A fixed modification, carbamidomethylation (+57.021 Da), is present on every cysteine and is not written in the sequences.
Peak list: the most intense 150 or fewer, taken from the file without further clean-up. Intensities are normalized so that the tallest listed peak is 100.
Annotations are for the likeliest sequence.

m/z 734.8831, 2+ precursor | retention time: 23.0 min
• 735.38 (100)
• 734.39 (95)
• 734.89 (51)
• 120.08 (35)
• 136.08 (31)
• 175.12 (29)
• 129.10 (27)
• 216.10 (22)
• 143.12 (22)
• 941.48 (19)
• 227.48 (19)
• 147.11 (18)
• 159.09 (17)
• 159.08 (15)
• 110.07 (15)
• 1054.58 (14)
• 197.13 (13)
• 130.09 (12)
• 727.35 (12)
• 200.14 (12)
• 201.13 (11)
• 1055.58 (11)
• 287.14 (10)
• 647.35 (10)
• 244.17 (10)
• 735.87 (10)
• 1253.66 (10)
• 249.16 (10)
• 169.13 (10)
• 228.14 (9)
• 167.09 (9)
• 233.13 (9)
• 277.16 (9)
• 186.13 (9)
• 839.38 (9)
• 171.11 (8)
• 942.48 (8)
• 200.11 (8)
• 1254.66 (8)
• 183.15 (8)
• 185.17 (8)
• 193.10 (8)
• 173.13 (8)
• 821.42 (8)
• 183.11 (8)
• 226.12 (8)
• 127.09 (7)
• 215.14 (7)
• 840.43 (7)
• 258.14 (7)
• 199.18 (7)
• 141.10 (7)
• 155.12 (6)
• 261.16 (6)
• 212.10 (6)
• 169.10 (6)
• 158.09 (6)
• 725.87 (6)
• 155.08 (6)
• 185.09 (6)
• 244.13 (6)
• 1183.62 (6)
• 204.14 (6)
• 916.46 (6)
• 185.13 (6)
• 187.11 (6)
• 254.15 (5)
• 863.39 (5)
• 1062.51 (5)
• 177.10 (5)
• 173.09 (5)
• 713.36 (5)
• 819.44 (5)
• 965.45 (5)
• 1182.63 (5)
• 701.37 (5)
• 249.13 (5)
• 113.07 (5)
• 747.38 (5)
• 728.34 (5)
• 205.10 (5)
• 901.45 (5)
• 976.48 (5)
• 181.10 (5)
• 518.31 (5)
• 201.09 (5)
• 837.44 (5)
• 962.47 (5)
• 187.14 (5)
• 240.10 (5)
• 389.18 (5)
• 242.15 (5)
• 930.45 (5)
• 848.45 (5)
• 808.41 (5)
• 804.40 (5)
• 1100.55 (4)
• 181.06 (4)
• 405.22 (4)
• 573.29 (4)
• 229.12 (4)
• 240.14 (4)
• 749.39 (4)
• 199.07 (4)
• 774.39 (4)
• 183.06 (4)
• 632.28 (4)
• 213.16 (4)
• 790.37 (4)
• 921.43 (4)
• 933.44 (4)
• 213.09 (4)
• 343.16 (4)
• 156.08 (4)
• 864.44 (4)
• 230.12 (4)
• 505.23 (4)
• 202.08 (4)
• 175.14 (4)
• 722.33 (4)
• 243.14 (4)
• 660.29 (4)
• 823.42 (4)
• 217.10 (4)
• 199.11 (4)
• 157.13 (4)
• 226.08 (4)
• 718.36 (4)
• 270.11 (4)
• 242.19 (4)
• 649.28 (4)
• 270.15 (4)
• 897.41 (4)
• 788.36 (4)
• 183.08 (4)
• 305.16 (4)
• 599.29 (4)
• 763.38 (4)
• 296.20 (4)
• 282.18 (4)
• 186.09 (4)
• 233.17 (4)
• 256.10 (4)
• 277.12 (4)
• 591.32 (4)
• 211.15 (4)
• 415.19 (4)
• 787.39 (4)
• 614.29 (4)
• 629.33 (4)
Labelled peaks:
- y1, 175.12
- y4, 599.29
- y5, 727.35
- y6, 840.43
- y7, 941.48
- y8, 1054.58
- y9, 1182.63
- y10, 1253.66
- b2, 216.10
- b3, 287.14
- b4, 415.19
- b6, 629.33
- y1-NH3, 158.09
- y2-NH3, 305.16
- y6-NH3, 823.42
- b2-NH3, 199.07
- b3-NH3, 270.11
- precursor-H2O(2+), 725.87
- imm. F, 120.08
- imm. Y, 136.08
- y7 13C, 942.48
- y8 13C, 1055.58
- y10 13C, 1254.66
Call: SQAQITIQNYFR, 99%
Calculated monoisotopic mass: 1467.7470 Da | Error: +3.1 ppm | Explained intensity: 20% | Backbone bonds with an ion: 8 of 11 | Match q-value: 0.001 | Order not shown by the fragments: S1-Q2, N9-F11

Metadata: The peptides come from proteins digested with trypsin. For these measurements the instrument was Q Exactive HF and fragmentation was done by HCD.